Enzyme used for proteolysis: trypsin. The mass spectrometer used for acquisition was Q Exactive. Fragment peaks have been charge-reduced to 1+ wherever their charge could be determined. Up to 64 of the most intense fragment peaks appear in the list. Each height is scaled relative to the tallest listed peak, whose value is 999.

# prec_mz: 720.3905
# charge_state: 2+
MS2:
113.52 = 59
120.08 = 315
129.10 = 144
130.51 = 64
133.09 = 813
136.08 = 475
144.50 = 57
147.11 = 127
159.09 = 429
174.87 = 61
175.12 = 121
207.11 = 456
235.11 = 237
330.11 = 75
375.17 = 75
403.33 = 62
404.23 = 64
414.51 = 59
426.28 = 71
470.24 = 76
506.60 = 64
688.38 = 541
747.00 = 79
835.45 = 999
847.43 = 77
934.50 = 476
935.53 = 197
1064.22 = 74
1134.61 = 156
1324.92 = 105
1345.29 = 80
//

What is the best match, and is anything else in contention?
SFASLVFPVVSMR (99%)

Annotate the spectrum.
- y1+, 175.12
- y6+, 688.38
- y7+, 835.45
- b2+, 235.11
- b11+, 1134.61
- b4-H2O+, 375.17
- a2+, 207.11
- F immonium, 120.08

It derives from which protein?
IC97/Casc1 N-terminal domain-containing protein (Tb04.5E12.1080, Q57ZZ4), residues 278 to 290.